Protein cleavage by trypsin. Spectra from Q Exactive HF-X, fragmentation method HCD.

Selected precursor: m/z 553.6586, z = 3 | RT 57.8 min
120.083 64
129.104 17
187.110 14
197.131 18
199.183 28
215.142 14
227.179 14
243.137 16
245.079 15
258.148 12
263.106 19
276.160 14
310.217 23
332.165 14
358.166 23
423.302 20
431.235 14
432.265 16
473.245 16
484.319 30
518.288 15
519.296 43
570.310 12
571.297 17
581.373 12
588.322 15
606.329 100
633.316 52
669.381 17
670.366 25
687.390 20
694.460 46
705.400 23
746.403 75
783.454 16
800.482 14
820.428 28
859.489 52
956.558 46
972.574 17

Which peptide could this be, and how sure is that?
QKPYAVLLLDEIEK, probability 99%

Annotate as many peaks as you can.
276.160: y2 +EK
518.288: y4 +EI
633.316: y5 +D
746.403: y6 +L
859.489: y7 +L
972.574: y8 +L
588.322: b5
687.390: b6 +V
800.482: b7 +L
129.104: y1-18
258.148: y2-18
120.083: b2-18^2
570.310: b5-18
571.297: b5-17
669.381: b6-18
670.366: b6-17
783.454: b7-17
332.165: internal-PYA
358.166: internal-LDE
431.235: internal-PYAV

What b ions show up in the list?
b5, b6 and b7.

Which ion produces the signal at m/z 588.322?
The signal at m/z 588.322 corresponds to b5, namely the first 5 residues (QKPYA), charge 1+.

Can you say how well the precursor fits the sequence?
The m/z should be 553.6503 in theory, so the error is +15.0 ppm.

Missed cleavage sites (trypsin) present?
None present.